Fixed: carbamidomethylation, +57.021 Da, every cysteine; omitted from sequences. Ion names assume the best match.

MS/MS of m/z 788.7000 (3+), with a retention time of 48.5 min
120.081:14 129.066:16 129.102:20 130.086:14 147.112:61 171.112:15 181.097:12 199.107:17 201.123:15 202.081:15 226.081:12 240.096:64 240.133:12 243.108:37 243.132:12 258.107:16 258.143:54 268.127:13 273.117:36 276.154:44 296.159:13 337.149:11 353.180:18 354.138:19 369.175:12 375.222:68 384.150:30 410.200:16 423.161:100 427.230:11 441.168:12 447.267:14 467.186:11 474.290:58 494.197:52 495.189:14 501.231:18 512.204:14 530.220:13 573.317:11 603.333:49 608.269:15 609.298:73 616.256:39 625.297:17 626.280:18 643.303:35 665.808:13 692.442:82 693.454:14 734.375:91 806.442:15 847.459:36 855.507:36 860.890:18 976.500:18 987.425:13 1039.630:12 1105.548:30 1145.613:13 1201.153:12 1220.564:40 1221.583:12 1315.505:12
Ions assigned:
ion	m/z
y1 +K	147.112
y2 +E	276.154
y3 +V	375.222
y4 +V	474.290
y5 +E	603.333
y6 +M	734.375
y7 +L	847.459
y8 +E	976.500
y9 +E	1105.548
y10 +D	1220.564
y15++	860.890
b2 +EQ	258.107
b5 +NSA	530.220
b6 +L	643.303
y1-H2O	129.102
y1-NH3	130.086
y2-H2O	258.143
y11-H2O++	665.808
b2-H2O	240.096
b3-H2O	354.138
b4-H2O	441.168
b5-H2O	512.204
b6-H2O	625.297
b6-NH3	626.280
internal PT-CO	171.112
internal PT-H2O	181.097
internal PT	199.107
internal NS	202.081
internal QN	243.108
internal EL	243.132
internal NSA	273.117
internal PTSSQ	501.231
internal PTSSQD	616.256
Shortlist: {"EQNSALPTSSQDEELMEVVEK isolated at M+1": 0.90}
Matched intensity: 59% | Bonds covered: 13 of 20 | From protein: Serine/arginine repetitive matrix protein 2 (SRRM2, Q9UQ35) | Location: 1224-1244

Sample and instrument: The sample originates from Homo sapiens. The protease used was trypsin. Fragment ions were generated by HCD.